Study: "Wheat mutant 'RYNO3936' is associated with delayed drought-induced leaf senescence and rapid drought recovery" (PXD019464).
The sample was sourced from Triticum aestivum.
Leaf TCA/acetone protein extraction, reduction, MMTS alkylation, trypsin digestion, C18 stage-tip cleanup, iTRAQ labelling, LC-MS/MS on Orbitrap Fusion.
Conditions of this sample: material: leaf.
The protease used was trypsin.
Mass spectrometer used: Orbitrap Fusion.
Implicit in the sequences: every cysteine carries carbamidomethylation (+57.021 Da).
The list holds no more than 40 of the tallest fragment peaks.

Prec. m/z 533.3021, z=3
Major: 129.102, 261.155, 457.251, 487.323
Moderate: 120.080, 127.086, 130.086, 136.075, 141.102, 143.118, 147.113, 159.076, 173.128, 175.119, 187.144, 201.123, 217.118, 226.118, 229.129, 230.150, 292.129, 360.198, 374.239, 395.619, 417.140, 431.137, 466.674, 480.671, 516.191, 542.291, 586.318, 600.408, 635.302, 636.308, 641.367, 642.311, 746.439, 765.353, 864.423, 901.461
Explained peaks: [(129.102, "y1-H2O"), (261.155, "y2"), (487.323, "y4"), (374.239, "y3"), (641.367, "b6"), (600.408, "y5"), (147.113, "y1"), (130.086, "y1-NH3"), (542.291, "b5")]
Best hit: LKDANVNDQIILNK
Confidence: firm, 99%
Elemental formula: C69H120N20O23; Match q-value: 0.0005; Neutral mass: 1596.884 Da; Order not fixed by the main ion series: L1-N5, N7-Q9